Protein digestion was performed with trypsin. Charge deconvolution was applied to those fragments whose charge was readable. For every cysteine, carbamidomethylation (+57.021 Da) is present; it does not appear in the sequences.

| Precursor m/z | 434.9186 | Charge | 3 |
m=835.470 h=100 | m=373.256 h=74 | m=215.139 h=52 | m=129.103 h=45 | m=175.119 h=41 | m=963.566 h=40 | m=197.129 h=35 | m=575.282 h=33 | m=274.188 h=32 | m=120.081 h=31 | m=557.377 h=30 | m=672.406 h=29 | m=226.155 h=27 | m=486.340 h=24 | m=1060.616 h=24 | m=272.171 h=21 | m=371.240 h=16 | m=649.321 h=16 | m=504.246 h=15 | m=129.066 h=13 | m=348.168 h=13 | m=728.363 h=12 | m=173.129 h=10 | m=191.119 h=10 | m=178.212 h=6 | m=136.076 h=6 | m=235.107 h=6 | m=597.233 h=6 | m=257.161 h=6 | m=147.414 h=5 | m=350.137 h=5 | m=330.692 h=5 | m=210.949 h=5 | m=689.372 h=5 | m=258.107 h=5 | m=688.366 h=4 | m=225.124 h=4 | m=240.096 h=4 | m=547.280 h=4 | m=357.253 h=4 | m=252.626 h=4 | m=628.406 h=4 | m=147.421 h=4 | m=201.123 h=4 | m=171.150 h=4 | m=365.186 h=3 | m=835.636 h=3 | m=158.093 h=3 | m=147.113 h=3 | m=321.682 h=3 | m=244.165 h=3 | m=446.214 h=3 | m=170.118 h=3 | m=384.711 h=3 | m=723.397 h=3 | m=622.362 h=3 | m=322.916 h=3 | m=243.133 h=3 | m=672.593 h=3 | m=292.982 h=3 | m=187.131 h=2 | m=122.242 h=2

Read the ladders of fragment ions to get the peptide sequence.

The precursor is at m/z 434.9186, its charge is 3+, and its neutral mass is 1301.734 Da.

We read the y series from the C-terminus, starting from water plus a proton (19.018):
y1 175.119: +156.101 = R
y2 274.188: +99.069 = V
y3 373.256: +99.068 = V
y4 486.340: +113.084 = L/I
y5 557.377: +71.037 = A
y6 672.406: +115.029 = D
y7 835.470: +163.064 = Y
y8 963.566: +128.096 = K
y9 1060.616: +97.050 = P
Difference between MH+ and the last y ion: 242.13 = a gap that could be E + L/I, or K + N

Reading, N- to C-terminus: {242.13}PKYDALVVR (unresolved stretches are given as masses). Any L could be I.

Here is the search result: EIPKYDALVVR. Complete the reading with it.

- EI: calculated 242.127, observed 242.13
Peptide mass: 1301.734 Da (calculated).

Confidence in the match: 99%
Identified fragments:
mz,ion
175.119,y1
274.188,y2
373.256,y3
187.131,y3^2
486.340,y4
557.377,y5
672.406,y6
835.470,y7
963.566,y8
1060.616,y9
243.133,b2
158.093,y1-NH3
257.161,y2-NH3
225.124,b2-H2O
728.363,b6-H2O
215.139,a2
226.155,int. PK
350.137,int. YDA
504.246,int. PKYD
575.282,int. PKYDA
688.366,int. PKYDAL
136.076,imm. Y